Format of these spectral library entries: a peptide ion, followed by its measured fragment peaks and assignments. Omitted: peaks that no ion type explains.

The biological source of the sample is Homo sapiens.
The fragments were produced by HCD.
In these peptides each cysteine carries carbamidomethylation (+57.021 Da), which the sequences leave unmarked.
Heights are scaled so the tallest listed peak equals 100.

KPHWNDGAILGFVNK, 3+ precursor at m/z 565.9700
120.081 / 3 [imm(F)]
129.103 / 10 [y1-H2O]
143.118 / 15 [int LG-CO]
171.113 / 5 [int LG]
199.181 / 6 [int IL-CO]
226.155 / 8 [b2]
227.176 / 5 [int IL]
261.156 / 16 [y2]
339.204 / 18 [y6 2+]
360.224 / 8 [y3]
389.686 / 5 [b6 2+]
395.745 / 6 [y7 2+]
418.197 / 18 [b7 2+]
444.710 / 4 [b8-H2O 2+]
445.202 / 5 [b8-NH3 2+]
453.715 / 52 [b8 2+]
507.293 / 11 [y4]
510.257 / 46 [b9 2+]
564.315 / 100 [y5]
595.304 / 5 [b11 2+]
677.399 / 89 [y6]
735.878 / 5 [y13 2+]
790.485 / 23 [y7]
835.380 / 6 [b7]
861.519 / 4 [y8]
888.414 / 3 [b8-H2O]
889.402 / 7 [b8-NH3]
906.422 / 79 [b8]
918.542 / 3 [y9]
1019.507 / 33 [b9]
Chance of being right: 0.99

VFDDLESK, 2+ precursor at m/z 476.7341
120.081 / 62 [imm(F)]
129.102 / 10 [y1-H2O]
130.086 / 2 [y1-NH3]
147.112 / 4 [y1]
201.121 / 2 [int DL-CO]
219.149 / 62 [a2]
229.116 / 1 [int DL]
231.062 / 3 [int DD]
234.145 / 34 [y2]
247.143 / 11 [b2]
344.142 / 8 [int DDL]
345.176 / 11 [y3-H2O]
358.163 / 2 [int DLE]
363.186 / 13 [y3]
378.129 / 11 [int FDD]
473.189 / 4 [int DDLE]
491.213 / 2 [int FDDL]
591.298 / 19 [y5]
706.325 / 100 [y6]
835.378 / 3 [y7-H2O]
853.392 / 68 [y7]
Chance of being right: 0.99

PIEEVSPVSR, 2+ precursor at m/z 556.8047
169.134 / 4 [int PV-CO]
175.120 / 7 [y1]
183.150 / 80 [a2]
197.129 / 2 [int PV]
201.124 / 3 [int EV-CO]
211.145 / 30 [b2]
229.119 / 4 [int EV]
243.135 / 5 [int IE]
259.093 / 2 [int EE]
340.188 / 13 [b3]
358.162 / 7 [int EEV]
441.244 / 5 [y4-NH3]
458.275 / 13 [y4]
469.231 / 14 [b4]
545.307 / 32 [y5]
568.299 / 4 [b5]
644.375 / 23 [y6]
734.368 / 3 [b7-H2O]
773.418 / 29 [y7]
884.452 / 9 [y8-H2O]
902.461 / 100 [y8]
920.474 / 4 [b9-H2O]
1015.545 / 16 [y9]
Chance of being right: 0.99